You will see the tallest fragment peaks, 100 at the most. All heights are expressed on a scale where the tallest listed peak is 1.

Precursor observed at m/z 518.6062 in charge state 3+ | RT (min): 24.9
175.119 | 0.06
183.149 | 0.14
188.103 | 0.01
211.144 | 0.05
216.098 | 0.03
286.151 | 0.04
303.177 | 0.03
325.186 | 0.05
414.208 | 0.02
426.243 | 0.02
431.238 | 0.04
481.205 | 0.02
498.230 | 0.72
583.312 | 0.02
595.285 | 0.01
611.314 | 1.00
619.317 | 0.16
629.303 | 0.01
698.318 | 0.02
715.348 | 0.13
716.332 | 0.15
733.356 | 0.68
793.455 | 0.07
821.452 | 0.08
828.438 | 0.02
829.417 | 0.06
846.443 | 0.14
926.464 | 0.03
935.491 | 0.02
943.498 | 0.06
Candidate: REPDIPINTSQQR (secure)
Protein's organism: Sordaria macrospora
Measured neutral mass: 1552.797 Da
Peaks accounted for: {"175.119": "y1", "303.177": "y2", "431.238": "y3", "619.317": "y5", "733.356": "y6", "846.443": "y7", "943.498": "y8", "286.151": "b2", "498.230": "b4", "611.314": "b5", "821.452": "b7", "935.491": "b8", "414.208": "y3-17", "715.348": "y6-18", "716.332": "y6-17", "828.438": "y7-18", "829.417": "y7-17", "926.464": "y8-17", "481.205": "b4-17", "793.455": "a7", "183.149": "internal-IP-28", "188.103": "internal-NT-28", "211.144": "internal-IP", "216.098": "internal-NT", "325.186": "internal-PIN"}

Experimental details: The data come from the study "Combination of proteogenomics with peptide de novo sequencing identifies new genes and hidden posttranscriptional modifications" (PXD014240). Taxon: Sordaria macrospora. Sample conditions: strain: R19027 (wild type); genotype: wild type; genome: PRJNA391581; material: mycelium; time: 7 days; medium: BMM liquid medium; method: trypsin digestion, pH 8. The protease here was trypsin.